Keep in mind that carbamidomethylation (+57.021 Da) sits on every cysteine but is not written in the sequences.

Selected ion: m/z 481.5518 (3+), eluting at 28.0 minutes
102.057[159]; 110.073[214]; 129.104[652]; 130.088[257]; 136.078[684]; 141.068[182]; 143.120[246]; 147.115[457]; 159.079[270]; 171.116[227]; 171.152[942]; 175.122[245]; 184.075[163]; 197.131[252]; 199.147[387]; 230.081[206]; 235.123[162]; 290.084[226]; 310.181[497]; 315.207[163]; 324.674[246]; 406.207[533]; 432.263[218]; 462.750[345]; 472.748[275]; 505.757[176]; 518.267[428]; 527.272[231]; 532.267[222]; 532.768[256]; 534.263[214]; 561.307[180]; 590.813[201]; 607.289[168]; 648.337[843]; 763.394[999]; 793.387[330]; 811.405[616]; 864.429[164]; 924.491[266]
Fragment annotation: 175.122 = y1 +R; 432.263 = y3 +KE; 561.307 = y4 +E; 648.337 = y5 +S; 324.674 = y5 2+; 811.405 = y6 +Y; 406.207 = y6 2+; 924.491 = y7 +L; 462.750 = y7 2+; 527.272 = y8 2+ +E; 607.289 = y9 2+ +C; 230.081 = b2 +ND; 793.387 = y6-H2O; 518.267 = y8-H2O 2+; 290.084 = CE internal; 102.057 = Imm-E; 136.078 = Imm-Y
Proposed peptide: NDCELYSEKER
Reliability: 0.99
Mods: only the fixed ones
Elemental formula: C58H91N17O24S
Calculated mass: 1441.6144 Da
Explained intensity: 44%
Bond coverage: 8 of 10
Source protein: Chromosome partition protein Smc (smc, A0AAW8R7D9)
Residues: 734-744

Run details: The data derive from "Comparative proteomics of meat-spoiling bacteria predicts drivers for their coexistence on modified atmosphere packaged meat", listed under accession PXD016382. Digest: trypsin. Instrument and fragmentation method: Q Exactive HF-X, HCD.